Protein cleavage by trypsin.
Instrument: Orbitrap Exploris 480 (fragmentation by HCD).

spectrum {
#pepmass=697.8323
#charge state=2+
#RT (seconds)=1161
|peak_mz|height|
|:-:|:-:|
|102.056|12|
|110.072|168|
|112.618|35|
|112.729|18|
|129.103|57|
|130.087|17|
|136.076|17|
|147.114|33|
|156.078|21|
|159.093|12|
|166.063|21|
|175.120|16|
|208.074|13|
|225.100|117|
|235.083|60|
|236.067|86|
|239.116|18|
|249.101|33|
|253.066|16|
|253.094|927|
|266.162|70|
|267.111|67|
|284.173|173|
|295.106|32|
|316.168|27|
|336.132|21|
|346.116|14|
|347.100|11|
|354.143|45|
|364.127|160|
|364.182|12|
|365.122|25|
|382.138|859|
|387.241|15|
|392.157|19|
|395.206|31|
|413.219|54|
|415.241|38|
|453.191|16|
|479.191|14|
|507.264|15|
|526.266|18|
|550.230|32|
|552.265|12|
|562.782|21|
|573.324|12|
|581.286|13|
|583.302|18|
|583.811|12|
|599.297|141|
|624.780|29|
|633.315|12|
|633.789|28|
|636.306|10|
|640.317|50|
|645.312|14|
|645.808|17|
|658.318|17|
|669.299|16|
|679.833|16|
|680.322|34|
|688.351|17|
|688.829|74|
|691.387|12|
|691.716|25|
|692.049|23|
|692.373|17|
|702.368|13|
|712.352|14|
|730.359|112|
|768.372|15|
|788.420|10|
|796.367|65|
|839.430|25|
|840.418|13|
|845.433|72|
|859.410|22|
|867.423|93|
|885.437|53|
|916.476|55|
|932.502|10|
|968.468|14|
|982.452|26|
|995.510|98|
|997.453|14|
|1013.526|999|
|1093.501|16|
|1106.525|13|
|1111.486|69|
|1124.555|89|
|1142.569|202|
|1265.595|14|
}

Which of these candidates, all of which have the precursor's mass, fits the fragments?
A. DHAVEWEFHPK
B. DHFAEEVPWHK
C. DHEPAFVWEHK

C fits best.

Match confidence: high
Assignments: 147.114 -> y1, 284.173 -> y2, 413.219 -> y3, 599.297 -> y4, 845.433 -> y6, 916.476 -> y7, 1013.526 -> y8, 507.264 -> y8++, 1142.569 -> y9, 640.317 -> y10++, 253.094 -> b2, 382.138 -> b3, 479.191 -> b4, 550.230 -> b5, 796.367 -> b7, 982.452 -> b8, 1111.486 -> b9, 624.780 -> b10++, 129.103 -> y1-H2O, 130.087 -> y1-NH3, 266.162 -> y2-H2O, 395.206 -> y3-H2O, 581.286 -> y4-H2O, 995.510 -> y8-H2O, 1124.555 -> y9-H2O, 562.782 -> y9-H2O++, 235.083 -> b2-H2O, 364.127 -> b3-H2O, 225.100 -> a2, 354.143 -> a3, 768.372 -> a7, 688.829 -> p-H2O++, 239.116 -> int HE-CO, 249.101 -> int HE-H2O, 267.111 -> int HE, 316.168 -> int PAF, 453.191 -> int WEH, 730.359 -> int PAFVWE, 102.056 -> immonium E, 110.072 -> immonium H, 159.093 -> immonium W